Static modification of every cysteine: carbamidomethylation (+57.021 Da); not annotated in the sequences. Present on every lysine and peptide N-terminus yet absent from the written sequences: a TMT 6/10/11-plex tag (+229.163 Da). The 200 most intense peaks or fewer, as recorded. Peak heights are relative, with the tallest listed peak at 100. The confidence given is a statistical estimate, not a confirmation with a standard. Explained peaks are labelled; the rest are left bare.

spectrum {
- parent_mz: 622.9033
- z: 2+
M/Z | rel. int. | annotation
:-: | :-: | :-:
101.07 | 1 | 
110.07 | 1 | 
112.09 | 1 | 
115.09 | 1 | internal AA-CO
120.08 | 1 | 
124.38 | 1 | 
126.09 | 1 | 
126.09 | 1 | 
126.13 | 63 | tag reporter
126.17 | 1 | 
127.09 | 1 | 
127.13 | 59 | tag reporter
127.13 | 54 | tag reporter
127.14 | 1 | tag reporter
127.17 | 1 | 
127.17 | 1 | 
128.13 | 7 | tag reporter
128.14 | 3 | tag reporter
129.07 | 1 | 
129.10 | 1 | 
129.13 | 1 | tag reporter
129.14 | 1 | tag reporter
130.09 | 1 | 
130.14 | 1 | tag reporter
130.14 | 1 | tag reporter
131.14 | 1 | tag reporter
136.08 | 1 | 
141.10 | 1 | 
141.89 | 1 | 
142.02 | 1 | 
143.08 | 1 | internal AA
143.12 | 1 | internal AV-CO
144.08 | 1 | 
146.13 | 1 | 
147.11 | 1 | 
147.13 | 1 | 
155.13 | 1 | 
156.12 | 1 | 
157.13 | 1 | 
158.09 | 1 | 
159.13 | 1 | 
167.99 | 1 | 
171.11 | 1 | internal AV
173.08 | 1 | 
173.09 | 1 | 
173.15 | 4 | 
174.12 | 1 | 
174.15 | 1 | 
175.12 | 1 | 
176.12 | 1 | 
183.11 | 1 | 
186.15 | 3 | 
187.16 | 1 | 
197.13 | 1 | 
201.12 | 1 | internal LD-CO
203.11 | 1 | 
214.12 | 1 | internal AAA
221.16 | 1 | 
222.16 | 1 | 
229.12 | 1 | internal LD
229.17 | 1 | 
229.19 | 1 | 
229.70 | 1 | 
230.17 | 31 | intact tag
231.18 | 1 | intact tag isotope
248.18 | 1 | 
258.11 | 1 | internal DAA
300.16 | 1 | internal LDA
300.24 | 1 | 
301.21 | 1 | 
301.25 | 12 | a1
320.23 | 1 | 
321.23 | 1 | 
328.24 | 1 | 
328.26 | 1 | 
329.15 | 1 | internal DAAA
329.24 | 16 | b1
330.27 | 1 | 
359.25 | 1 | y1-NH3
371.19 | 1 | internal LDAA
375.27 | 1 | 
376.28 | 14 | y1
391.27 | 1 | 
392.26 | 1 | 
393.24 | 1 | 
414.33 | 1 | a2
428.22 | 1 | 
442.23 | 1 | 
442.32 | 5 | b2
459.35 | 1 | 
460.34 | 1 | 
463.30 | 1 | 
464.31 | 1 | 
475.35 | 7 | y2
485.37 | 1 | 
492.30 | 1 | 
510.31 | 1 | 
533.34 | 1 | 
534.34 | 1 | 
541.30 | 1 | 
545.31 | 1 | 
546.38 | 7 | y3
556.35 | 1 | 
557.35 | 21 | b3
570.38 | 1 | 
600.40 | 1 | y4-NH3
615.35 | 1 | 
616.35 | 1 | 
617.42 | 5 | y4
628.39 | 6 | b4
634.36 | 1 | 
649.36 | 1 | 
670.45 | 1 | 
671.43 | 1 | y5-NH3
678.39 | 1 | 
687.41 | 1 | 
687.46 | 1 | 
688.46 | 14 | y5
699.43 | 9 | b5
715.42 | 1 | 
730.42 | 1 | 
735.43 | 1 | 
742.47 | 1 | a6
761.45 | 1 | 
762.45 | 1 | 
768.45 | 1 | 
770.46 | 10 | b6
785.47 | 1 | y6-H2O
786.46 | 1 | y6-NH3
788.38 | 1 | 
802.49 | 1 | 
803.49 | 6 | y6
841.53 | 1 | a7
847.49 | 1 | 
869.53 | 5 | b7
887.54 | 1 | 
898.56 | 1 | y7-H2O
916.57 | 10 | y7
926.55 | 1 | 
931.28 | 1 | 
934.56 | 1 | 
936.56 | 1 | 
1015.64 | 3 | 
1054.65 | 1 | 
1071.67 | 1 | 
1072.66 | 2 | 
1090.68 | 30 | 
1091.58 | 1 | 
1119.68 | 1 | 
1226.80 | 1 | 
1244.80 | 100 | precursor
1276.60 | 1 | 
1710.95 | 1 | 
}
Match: VLDAAAVK - 0.99
Elemental formula: C51[13C]8H103N11[15N]2O15 | Error: +1.2 ppm | Matched intensity: 86% | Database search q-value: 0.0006 | From protein: Large ribosomal subunit protein uL10 (rplJ, Q0K604) | Residues: 116-123

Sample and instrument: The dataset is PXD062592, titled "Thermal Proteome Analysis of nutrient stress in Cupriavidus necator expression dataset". Taxonomy: Cupriavidus necator H16. Sample conditions: strain: H16; material: cells. Digest: trypsin. Spectrometer: Q Exactive. Note that fragments of known charge are reported as if singly charged.